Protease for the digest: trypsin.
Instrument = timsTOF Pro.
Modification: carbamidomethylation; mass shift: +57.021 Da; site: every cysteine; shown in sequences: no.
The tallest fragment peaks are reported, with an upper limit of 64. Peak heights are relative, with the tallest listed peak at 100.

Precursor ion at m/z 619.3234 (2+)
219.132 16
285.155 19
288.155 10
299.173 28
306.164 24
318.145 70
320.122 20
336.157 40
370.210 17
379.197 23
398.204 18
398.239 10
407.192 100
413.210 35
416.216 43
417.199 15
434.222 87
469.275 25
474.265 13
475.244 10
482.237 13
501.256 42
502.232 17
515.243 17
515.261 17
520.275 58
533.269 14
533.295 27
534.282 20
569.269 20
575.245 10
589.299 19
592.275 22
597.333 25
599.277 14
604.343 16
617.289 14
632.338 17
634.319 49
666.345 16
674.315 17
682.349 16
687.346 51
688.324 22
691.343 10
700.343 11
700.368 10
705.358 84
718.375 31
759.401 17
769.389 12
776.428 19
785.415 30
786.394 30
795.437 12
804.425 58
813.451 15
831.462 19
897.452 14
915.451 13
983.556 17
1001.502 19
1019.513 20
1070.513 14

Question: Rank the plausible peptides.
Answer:
  ATYAINAVQSSL, 0.99

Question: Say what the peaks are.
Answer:
407.19 → b4
434.22 → y4
705.36 → b7
318.15 → b3-H2O
804.43 → b8
520.28 → b5
687.35 → b7-H2O
634.32 → b6
416.22 → y4-H2O
336.16 → b3
413.21 → internal NAVQ
718.38 → y7
299.17 → internal AIN
533.30 → y5
306.16 → y3
379.20 → a4
688.32 → b7-NH3
1019.51 → b10
1001.50 → b10-H2O
776.43 → a8
831.46 → y8
285.16 → internal NAV
370.21 → internal AINA
219.13 → y2
417.20 → y4-NH3
813.45 → y8-H2O
617.29 → b6-NH3
915.45 → b9-NH3
398.24 → internal INAV
700.37 → y7-H2O
288.16 → y3-H2O

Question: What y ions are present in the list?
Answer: y2, y3, y4, y5, y7 and y8.